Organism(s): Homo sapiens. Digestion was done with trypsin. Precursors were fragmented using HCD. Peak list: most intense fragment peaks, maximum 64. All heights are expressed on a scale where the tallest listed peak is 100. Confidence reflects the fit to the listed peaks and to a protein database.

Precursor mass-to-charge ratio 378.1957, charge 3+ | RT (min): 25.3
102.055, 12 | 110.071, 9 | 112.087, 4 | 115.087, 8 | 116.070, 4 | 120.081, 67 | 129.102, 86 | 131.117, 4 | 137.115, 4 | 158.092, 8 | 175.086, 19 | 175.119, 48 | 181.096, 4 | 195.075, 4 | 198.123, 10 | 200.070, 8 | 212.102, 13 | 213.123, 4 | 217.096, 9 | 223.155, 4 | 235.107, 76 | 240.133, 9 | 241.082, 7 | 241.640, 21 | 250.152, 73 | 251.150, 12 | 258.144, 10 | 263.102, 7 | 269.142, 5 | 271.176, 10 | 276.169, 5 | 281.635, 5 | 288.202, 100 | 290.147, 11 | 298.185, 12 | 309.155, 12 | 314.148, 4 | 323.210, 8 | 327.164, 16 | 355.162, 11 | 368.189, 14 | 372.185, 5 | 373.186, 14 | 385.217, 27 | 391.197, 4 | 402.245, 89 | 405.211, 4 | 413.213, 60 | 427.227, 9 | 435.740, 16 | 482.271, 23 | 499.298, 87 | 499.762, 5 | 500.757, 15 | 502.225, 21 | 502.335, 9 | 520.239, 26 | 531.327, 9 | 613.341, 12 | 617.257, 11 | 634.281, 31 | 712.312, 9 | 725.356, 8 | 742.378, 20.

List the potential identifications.
DFKENPNLR
Conf.: 99%

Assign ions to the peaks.
175.119 = y1 | 288.202 = y2 | 402.245 = y3 | 499.298 = y4 | 250.152 = y4^2+ | 613.341 = y5 | 742.378 = y6 | 435.740 = y7^2+ | 263.102 = b2 | 391.197 = b3 | 520.239 = b4 | 634.281 = b5 | 158.092 = y1-NH3 | 271.176 = y2-NH3 | 385.217 = y3-NH3 | 482.271 = y4-NH3 | 241.640 = y4-NH3^2+ | 725.356 = y6-NH3 | 427.227 = y7-NH3^2+ | 500.757 = y8-NH3^2+ | 373.186 = b3-H2O | 502.225 = b4-H2O | 617.257 = b5-NH3 | 235.107 = a2 | 212.102 = int(NP) | 240.133 = int(KE-H2O) | 258.144 = int(KE) | 276.169 = int(FK) | 372.185 = int(KEN) | 405.211 = int(FKE) | 102.055 = imm. E | 112.087 = imm. R-NH3 | 120.081 = imm. F